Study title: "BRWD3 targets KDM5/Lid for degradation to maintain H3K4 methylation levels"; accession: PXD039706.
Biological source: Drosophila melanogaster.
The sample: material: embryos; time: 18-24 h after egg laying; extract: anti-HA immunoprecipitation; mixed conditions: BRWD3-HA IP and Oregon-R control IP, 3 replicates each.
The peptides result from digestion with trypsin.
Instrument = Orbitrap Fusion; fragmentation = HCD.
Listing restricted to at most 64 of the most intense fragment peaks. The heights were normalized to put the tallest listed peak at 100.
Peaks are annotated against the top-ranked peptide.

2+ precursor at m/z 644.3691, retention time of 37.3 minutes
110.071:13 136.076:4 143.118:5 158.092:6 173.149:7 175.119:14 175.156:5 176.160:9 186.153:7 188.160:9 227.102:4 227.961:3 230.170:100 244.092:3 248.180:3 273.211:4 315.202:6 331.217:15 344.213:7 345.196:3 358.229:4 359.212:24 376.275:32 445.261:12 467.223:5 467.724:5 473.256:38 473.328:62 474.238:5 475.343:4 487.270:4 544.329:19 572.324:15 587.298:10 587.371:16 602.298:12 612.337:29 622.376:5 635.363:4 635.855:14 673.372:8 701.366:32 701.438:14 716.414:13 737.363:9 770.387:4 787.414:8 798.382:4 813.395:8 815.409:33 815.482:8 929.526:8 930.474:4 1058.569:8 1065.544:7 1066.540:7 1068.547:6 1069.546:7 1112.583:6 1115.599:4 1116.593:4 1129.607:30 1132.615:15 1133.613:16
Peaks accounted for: 376.275 -> y1, 473.328 -> y2, 587.371 -> y3, 716.414 -> y4, 815.482 -> y5, 929.526 -> y6, 359.212 -> b1, 473.256 -> b2, 572.324 -> b3, 701.366 -> b4, 815.409 -> b5, 798.382 -> b5-NH3, 331.217 -> a1, 445.261 -> a2, 544.329 -> a3, 673.372 -> a4, 787.414 -> a5, 635.363 -> p-H2O^2, 635.855 -> p-NH3^2, 244.092 -> EN internal, 230.170 -> whole tag
Possible peptides: {"(tmt)-ENVENPK(tmt)": 0.99}
Modified residues: a TMT 6/10/11-plex tag on the N-terminus and a TMT 6/10/11-plex tag on K7
Elemental formula: C50[13C]8H96N12[15N]2O18
Calculated mass: 1286.7236 Da
Neutral mass: 1286.724 Da